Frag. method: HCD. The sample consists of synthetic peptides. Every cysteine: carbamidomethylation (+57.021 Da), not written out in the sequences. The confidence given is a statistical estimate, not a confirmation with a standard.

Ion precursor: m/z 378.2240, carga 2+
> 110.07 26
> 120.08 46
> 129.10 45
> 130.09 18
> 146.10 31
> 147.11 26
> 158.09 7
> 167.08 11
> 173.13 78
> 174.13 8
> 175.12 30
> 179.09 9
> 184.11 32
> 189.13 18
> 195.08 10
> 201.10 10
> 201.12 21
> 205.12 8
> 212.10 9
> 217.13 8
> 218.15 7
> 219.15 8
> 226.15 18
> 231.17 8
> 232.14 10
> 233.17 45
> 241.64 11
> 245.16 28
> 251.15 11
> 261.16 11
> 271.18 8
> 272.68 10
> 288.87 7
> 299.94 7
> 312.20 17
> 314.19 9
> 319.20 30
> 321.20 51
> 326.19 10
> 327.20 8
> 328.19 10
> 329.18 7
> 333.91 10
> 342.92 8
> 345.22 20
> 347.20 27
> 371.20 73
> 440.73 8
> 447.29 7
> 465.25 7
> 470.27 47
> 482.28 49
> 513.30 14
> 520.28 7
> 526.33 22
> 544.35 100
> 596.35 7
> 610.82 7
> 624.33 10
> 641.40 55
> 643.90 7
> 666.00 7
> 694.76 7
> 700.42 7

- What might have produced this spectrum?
  NPPKTAK
Confidence: near certain
Close rivals: nothing close

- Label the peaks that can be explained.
  544.35 [y5], 641.40 [y6], 321.20 [y6++], 129.10 [y1-H2O], 184.11 [a2], 319.20 [y3], 147.11 [y1], 526.33 [y5-H2O], 201.12 [y2-NH3], 130.09 [y1-NH3], 312.20 [y6-H2O++], 195.08 [b2-NH3], 272.68 [y5++], 212.10 [b2], 327.20 [int PKT], 447.29 [y4], 218.15 [y2]